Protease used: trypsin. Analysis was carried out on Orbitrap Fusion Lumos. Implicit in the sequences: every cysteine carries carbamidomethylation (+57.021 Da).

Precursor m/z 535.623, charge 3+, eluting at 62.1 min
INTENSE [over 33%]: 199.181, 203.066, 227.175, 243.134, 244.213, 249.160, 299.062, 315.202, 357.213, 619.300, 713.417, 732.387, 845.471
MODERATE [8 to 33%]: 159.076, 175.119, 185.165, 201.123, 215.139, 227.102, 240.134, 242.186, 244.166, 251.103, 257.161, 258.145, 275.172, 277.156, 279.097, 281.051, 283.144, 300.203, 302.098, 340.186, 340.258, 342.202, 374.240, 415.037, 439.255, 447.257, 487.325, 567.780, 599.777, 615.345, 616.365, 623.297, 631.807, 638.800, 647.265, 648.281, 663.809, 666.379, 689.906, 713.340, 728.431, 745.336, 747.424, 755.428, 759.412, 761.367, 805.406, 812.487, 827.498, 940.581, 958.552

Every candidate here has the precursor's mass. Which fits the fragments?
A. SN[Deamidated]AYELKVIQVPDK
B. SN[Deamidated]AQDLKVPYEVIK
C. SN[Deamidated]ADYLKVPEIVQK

Option: C; peptide: SN[Deamidated]ADYLKVPEIVQK. Ion matches (b and y): 3 for A, 3 for B and 12 for C.

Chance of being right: 99%
Annotation: 713.417 [y6], 203.066 [b2], 357.213 [y6 2+], 812.487 [y7], 258.145 [y2-NH3], 340.186 [int. PEI], 940.581 [y8], 487.325 [y4], 275.172 [y2], 374.240 [y3], 616.365 [y5], 342.202 [int. EIV], 257.161 [y2-H2O], 439.255 [int. VPEI], 666.379 [y11 2+], 759.412 [y13 2+], 302.098 [int. N[Deamidated]AD], 244.166 [y4 2+], 647.265 [b6-H2O]